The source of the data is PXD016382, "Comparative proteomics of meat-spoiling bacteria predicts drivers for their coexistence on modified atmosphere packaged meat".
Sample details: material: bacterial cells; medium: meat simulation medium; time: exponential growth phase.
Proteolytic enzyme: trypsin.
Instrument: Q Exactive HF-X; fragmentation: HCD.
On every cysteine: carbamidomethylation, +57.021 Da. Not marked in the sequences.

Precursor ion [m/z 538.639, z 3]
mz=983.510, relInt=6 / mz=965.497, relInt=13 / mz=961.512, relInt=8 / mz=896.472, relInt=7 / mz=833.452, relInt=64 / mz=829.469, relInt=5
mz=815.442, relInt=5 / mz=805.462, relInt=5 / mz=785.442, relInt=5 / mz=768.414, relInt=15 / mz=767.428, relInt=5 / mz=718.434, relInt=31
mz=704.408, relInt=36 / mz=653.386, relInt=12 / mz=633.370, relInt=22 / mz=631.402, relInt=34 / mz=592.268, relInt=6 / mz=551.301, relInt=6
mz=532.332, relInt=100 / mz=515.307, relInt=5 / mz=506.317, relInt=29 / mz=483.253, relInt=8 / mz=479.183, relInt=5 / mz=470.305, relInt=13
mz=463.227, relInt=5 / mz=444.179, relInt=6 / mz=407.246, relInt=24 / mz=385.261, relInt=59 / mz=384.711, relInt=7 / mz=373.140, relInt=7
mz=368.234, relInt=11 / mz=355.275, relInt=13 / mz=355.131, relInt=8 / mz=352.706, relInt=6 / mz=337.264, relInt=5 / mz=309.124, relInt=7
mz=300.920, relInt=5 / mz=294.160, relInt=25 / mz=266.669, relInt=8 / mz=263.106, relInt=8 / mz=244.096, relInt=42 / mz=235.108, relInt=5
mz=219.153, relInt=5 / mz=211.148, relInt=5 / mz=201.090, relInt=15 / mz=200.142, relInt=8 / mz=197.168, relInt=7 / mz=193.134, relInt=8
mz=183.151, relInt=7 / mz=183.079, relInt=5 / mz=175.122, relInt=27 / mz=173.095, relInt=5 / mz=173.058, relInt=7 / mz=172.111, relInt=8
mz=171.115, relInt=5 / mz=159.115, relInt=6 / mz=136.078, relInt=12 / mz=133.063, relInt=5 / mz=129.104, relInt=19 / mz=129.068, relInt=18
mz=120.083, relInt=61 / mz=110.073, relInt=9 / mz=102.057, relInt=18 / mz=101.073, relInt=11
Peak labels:
m/z 101.073: imm. Q
m/z 110.073: imm. H
m/z 120.083: imm. F
m/z 129.104: a2
m/z 175.122: y1
m/z 183.151: int PL-CO
m/z 193.134: y3²⁺
m/z 211.148: int PL
m/z 244.096: int DQ
m/z 263.106: int FD
m/z 266.669: y4²⁺
m/z 294.160: b3
m/z 368.234: y3-NH3
m/z 384.711: b7²⁺
m/z 385.261: y3
m/z 407.246: b4
m/z 483.253: b9-H2O²⁺
m/z 506.317: b5
m/z 515.307: y4-NH3
m/z 532.332: y4
m/z 631.402: y5
m/z 653.386: b6
m/z 718.434: y6
m/z 768.414: b7
m/z 829.469: y7-NH3
m/z 896.472: b8
m/z 965.497: b9-H2O
m/z 983.510: b9
Suggested sequence: GVHIVFDQSVFPLR
Match probability: 99%
Mods: none
Theoretical neutral mass: 1612.8726 Da
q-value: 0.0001
Precursor neutral mass: 1612.895 Da
Order taken from the database: G1-H3, P12-L13